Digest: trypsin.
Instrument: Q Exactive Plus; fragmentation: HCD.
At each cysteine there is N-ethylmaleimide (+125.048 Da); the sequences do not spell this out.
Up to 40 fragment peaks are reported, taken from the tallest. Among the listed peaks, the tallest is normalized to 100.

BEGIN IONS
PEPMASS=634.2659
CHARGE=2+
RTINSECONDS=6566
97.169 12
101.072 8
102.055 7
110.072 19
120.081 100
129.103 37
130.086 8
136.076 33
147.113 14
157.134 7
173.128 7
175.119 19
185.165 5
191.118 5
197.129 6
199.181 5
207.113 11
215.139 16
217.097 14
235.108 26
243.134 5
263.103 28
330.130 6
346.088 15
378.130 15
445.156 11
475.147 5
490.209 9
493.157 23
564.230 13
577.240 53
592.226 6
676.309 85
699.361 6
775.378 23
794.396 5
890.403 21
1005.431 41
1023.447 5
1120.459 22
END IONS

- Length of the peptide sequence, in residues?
  10 residues long.

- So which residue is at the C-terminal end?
  R, that is, arginine.

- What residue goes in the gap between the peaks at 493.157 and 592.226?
  The residue mass of valine (V) is 99.068, which matches the gap of 99.069.

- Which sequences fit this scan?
  FDDDVVSSCR (0.99)

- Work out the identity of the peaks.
  120.081 imm(F), 175.119 y1, 235.108 a2, 263.103 b2, 330.130 internal DDV, 346.088 internal DDD, 378.130 b3, 445.156 internal DDDV, 475.147 b4-H2O, 490.209 y3, 493.157 b4, 564.230 a5, 577.240 y4, 592.226 b5, 676.309 y5, 775.378 y6, 890.403 y7, 1005.431 y8, 1120.459 y9

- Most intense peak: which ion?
  Peak m/z 120.081 -> imm(F): the immonium ion of phenylalanine.

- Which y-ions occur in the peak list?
  y1, y3, y4, y5, y6, y7, y8 and y9.

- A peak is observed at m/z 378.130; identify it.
  m/z 378.130 is due to b3, that is, the first 3 residues (FDD), charge 1+.

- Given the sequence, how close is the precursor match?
  Computed m/z 634.2666, giving -1.1 ppm error.